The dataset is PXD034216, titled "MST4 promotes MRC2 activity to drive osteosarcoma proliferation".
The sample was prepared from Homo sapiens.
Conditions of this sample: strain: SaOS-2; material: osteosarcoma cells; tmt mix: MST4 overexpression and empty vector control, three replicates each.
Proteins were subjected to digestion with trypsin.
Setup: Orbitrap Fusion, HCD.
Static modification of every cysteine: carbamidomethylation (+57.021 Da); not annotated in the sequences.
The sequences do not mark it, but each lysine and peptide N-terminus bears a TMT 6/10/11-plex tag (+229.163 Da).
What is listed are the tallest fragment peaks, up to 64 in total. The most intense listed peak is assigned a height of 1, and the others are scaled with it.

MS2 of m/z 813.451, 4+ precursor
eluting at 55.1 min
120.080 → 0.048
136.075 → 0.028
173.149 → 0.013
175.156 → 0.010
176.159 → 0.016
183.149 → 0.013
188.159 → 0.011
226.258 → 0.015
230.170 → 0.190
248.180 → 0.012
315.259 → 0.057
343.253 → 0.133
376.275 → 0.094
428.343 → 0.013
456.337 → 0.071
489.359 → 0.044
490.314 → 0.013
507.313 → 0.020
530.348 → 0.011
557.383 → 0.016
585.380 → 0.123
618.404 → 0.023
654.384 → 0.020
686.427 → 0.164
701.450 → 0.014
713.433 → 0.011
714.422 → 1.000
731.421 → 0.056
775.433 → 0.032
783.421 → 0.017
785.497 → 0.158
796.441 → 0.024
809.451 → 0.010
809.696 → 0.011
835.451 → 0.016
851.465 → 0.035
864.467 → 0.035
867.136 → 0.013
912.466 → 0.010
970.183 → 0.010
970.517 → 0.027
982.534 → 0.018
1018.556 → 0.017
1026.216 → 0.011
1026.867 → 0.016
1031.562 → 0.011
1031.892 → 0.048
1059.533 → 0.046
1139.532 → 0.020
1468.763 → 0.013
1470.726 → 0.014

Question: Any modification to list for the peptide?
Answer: No, nothing to report.

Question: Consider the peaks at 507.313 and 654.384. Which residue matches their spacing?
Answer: The residue mass of phenylalanine (F) is 147.068, which matches the gap of 147.071.

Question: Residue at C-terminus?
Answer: Lysine [K].

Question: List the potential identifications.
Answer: {"IFTTGDVNKDGKLDFEEFMK": "99%"}

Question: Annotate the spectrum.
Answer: tag ion at 230.170; b1 at 343.253; y1 at 376.275; a1 at 315.259; b14^3 at 731.421; immonium F at 120.080; y6 at 1059.533; y10^2 at 851.465; b6 at 864.467; b10^2 at 775.433; y19^3 M+1 at 970.517; y14^3 at 796.441; y2 at 507.313; y3 at 654.384; y4 at 783.421; b2 at 490.314; y19^3 at 970.183; y5 at 912.466

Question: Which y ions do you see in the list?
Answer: y1, y2, y3, y4, y5, y6, y10, y14 and y19.

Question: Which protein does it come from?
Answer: Mitochondrial adenyl nucleotide antiporter SLC25A24 (SLC25A24, Q6NUK1), residues 63 to 82.

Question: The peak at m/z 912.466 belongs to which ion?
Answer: The ion y5 gives the peak at m/z 912.466; it corresponds to the last 5 residues (EEFMK), charge 1+.